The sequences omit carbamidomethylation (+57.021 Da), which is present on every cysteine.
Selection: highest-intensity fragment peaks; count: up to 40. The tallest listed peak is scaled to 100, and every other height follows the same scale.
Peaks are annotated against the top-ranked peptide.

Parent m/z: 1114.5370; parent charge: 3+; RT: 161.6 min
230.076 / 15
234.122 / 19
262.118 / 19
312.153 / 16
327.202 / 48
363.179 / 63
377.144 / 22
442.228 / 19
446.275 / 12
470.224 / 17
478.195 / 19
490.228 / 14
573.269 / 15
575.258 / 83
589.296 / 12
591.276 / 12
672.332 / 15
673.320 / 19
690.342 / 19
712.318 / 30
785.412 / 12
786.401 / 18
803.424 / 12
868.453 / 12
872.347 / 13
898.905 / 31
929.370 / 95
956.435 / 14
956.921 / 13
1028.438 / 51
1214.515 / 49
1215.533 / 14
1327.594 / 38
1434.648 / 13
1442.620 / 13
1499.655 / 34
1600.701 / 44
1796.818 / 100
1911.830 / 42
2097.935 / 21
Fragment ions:
* 230.08 = int. DN
* 234.12 = int. NF-CO
* 262.12 = int. NF
* 312.15 = int. VDP
* 327.20 = b3
* 363.18 = y3
* 377.14 = int. NFD
* 442.23 = int. LVDN
* 470.22 = int. PVTGD
* 490.23 = int. LNFD
* 575.26 = y5
* 589.30 = b5
* 672.33 = b6-H2O
* 673.32 = b6-NH3
* 690.34 = b6
* 712.32 = y6
* 785.41 = b7-H2O
* 786.40 = b7-NH3
* 803.42 = b7
* 872.35 = y7
* 898.91 = y16(2+)
* 929.37 = y8
* 956.44 = y17(2+)
* 1028.44 = y9
* 1214.52 = y10
* 1327.59 = y11
* 1434.65 = y26(2+)
* 1442.62 = y12
* 1499.66 = y13
* 1600.70 = y14
* 1796.82 = y16
* 1911.83 = y17
* 2097.94 = y19
Rank 1: VLNFDTLVDNISVDPVTGDLWVGCHPN[+0.9840]GMR
ID confidence: 98%
Precursor error: +1.1 ppm
Explained intensity: 91%
Bonds covered: 19 of 29
Precursor neutral mass: 3340.589 Da
Order not fixed by the main ion series: V1-N3, V8-I11, S12-V13, P15-V16, P26-N27, G28-R30

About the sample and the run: The digest was prepared with trypsin. These spectra were measured on Q Exactive Plus.